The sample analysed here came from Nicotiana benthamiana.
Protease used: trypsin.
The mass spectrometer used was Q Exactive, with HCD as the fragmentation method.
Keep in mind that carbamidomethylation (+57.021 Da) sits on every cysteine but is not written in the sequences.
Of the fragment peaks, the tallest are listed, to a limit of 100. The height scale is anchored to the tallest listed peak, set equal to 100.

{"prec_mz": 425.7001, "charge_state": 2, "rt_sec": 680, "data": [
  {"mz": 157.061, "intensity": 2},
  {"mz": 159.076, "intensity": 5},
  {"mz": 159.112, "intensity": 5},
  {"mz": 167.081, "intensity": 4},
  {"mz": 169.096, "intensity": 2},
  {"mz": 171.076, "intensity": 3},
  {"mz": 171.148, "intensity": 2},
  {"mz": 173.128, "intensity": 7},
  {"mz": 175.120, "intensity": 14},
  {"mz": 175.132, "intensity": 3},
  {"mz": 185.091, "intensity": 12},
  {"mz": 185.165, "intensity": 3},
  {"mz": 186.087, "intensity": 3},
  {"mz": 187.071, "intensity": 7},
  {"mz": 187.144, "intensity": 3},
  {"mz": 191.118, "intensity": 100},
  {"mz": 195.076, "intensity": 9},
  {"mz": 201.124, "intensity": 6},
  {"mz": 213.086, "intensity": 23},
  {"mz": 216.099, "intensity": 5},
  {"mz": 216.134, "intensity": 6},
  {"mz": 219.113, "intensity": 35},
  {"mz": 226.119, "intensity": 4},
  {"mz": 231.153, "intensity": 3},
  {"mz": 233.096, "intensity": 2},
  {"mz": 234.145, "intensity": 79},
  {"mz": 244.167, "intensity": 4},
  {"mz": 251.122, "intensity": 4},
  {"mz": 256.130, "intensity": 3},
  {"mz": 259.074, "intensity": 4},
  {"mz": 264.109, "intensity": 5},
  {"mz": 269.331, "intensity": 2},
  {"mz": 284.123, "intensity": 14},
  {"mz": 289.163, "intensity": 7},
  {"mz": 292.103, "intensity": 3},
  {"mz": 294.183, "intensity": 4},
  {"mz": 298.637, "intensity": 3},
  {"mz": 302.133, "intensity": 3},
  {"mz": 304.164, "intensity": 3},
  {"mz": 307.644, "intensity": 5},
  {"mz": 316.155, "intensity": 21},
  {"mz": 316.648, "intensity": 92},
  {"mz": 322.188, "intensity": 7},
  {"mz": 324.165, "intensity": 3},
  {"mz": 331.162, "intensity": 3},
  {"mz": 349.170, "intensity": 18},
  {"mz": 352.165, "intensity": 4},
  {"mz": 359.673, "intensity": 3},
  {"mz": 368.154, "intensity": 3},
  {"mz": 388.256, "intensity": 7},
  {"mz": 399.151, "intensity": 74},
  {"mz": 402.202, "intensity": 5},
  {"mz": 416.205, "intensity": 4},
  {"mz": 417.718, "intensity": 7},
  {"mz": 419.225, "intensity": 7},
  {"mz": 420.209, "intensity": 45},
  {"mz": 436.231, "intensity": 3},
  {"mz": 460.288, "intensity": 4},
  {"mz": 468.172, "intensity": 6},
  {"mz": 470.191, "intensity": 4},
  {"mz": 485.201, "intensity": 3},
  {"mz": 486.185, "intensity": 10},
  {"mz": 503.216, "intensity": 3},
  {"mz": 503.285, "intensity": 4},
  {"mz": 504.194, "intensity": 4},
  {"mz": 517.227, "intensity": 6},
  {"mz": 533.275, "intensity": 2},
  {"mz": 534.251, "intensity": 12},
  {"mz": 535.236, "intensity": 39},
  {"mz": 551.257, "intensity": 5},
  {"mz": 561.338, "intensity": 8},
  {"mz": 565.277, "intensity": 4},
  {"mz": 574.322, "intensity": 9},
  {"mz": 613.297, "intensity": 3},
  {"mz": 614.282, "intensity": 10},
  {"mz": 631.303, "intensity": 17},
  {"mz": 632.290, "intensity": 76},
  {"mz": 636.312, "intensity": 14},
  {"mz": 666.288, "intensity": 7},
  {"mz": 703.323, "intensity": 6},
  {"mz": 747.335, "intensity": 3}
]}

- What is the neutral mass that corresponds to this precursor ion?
  M = (m/z − 1.00728) × 2 = 849.386 Da.

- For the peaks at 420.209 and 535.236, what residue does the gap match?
  Between the peaks lies a gap of 115.027, matching aspartate (D), for which the residue mass is 115.027.

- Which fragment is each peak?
  191.118: a2, 316.648: y6^2+, 234.145: y2, 632.290: y6, 399.151: internal-PDAN(deam), 420.209: y4, 535.236: y5, 219.113: b2, 213.086: internal-PD, 349.170: y3, 284.123: internal-APD, 185.091: internal-PD-CO, 614.282: y6-H2O, 486.185: internal-PDAN(deam)S, 187.071: internal-DA, 517.227: y5-H2O, 216.134: y2-H2O, 703.323: y7, 159.076: internal-DA-CO, 307.644: y6-H2O^2+, 402.202: y4-H2O, 352.165: y7^2+, 331.162: y3-H2O, 169.096: internal-AP

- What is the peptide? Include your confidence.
  FAPDAN(deam)SK, 0.99